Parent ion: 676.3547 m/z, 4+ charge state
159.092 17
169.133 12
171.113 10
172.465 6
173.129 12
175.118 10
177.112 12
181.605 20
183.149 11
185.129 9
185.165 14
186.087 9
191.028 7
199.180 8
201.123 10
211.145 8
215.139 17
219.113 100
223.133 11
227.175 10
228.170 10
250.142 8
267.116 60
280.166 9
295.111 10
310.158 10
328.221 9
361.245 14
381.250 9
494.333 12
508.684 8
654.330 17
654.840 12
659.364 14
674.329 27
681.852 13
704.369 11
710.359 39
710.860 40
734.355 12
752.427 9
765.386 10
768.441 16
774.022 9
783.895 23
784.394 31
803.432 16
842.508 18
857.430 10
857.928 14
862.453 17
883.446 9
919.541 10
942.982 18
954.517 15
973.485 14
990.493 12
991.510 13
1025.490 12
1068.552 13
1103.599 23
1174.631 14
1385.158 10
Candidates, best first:
1. YMPTVKVAVFFGGMAIQKDEETLK 99%
Modifications: none | Theoretical neutral mass: 2701.3859 Da | Error: +1.4 ppm | Stretches of unproven order: Y1-M2, P3-V5, K6-V9, G13-M14, I16-Q17, D19-E21, T22-K24
Marked peaks:
159.092 17 unassigned
169.133 12 unassigned
171.113 10 unassigned
172.465 6 unassigned
173.129 12 unassigned
175.118 10 unassigned
177.112 12 unassigned
181.605 20 unassigned
183.149 11 unassigned
185.129 9 unassigned
185.165 14 unassigned
186.087 9 unassigned
191.028 7 unassigned
199.180 8 unassigned
201.123 10 unassigned
211.145 8 unassigned
215.139 17 unassigned
219.113 100 unassigned
223.133 11 unassigned
227.175 10 unassigned
228.170 10 unassigned
250.142 8 unassigned
267.116 60 a(2)
280.166 9 unassigned
295.111 10 b(2)
310.158 10 unassigned
328.221 9 unassigned
361.245 14 y(3)
381.250 9 unassigned
494.333 12 unassigned
508.684 8 unassigned
654.330 17 unassigned
654.840 12 unassigned
659.364 14 unassigned
674.329 27 unassigned
681.852 13 y(12)++
704.369 11 y(19)+++
710.359 39 y(13)++
710.860 40 y(13)++ iso1
734.355 12 y(6)
752.427 9 unassigned
765.386 10 unassigned
768.441 16 unassigned
774.022 9 unassigned
783.895 23 y(14)++
784.394 31 y(14)++ iso1
803.432 16 y(22)+++
842.508 18 unassigned
857.430 10 y(15)++
857.928 14 y(15)++ iso1
862.453 17 y(7)
883.446 9 unassigned
919.541 10 unassigned
942.982 18 unassigned
954.517 15 unassigned
973.485 14 y(8)-NH3
990.493 12 unassigned
991.510 13 unassigned
1025.490 12 unassigned
1068.552 13 unassigned
1103.599 23 y(9)
1174.631 14 y(10)
1385.158 10 unassigned

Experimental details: Sample source (organism): Drosophila melanogaster. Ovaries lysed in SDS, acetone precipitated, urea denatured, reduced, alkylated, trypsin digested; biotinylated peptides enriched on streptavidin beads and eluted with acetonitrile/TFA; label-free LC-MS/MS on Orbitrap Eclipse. Recorded for this sample: material: ovary; extract: streptavidin-enriched biotinylated peptides. Protein cleavage by trypsin. Note that the data were acquired on Orbitrap Eclipse with HCD fragmentation.